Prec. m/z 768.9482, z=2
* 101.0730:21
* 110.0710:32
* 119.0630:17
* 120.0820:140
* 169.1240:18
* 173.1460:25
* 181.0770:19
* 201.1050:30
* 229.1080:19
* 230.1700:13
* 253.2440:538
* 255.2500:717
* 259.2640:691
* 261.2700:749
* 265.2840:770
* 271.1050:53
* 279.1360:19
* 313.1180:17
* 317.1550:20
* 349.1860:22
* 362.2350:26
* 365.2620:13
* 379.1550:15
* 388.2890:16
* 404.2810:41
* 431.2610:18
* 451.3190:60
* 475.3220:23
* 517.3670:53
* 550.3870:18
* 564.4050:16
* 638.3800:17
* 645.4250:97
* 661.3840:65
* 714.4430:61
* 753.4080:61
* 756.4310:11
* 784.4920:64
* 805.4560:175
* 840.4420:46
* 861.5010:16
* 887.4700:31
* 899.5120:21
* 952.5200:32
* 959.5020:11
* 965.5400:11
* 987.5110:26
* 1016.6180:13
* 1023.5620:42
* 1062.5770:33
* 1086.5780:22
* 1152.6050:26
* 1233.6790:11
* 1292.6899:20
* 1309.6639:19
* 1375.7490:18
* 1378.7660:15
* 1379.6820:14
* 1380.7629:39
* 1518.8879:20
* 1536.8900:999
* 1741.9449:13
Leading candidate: (tmtpro)-GIYDSFVK(tmtpro) (confidence 90%)
Formula: C60[13C]14H115N11[15N]4O19
Matched intensity: 25%
Cleavages seen: 7 of 7
Measured neutral mass: 1535.882 Da
Order not fixed by the main ion series: none
Marked peaks:
* 120.08 = F immonium
* 362.24 = b1+
* 451.32 = y1+
* 475.32 = b2+
* 550.39 = y2+
* 638.38 = b3+
* 753.41 = b4+
* 784.49 = y4+
* 840.44 = b5+
* 899.51 = y5+
* 987.51 = b6+
* 1062.58 = y6+
* 1086.58 = b7+
* 1536.89 = precursor+

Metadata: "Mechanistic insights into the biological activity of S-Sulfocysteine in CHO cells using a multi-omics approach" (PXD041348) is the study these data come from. This sample is of Cricetulus griseus origin. Conditions of this sample: run type: fraction series; strain: CHO-K1 GS; material: cells; extract: tryptic peptides, high pH reversed-phase fraction; fraction: fraction 3. Proteolysis: trypsin. MS used: timsTOF Pro.